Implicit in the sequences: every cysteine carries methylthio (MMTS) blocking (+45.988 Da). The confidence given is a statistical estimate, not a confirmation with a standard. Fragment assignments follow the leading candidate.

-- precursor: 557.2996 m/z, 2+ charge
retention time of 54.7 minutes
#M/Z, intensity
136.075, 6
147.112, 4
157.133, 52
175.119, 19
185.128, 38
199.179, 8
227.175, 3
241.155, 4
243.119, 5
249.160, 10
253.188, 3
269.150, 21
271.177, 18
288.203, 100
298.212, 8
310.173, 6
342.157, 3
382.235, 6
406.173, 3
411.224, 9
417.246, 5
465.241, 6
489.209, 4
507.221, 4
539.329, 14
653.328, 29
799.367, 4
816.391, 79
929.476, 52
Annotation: imm Y (136.075), y1 (147.112), a2 (157.133), b2 (185.128), LI-CO internal (199.179), LI internal (227.175), b3 (298.212), y2 (310.173), YNQ internal (406.173), y3 (411.224), y7++ (465.241), YNQT internal (507.221), y5 (653.328), y6-NH3 (799.367), y6 (816.391), y7 (929.476)
ID: ALIYNQTYK
Reliability: 0.99
Modifications: none; Precursor error: -1.8 ppm; Share of listed intensity explained: 60%; Bond coverage: 6 of 8

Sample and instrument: enzyme=trypsin. Acquisition instrument: LTQ Orbitrap Elite.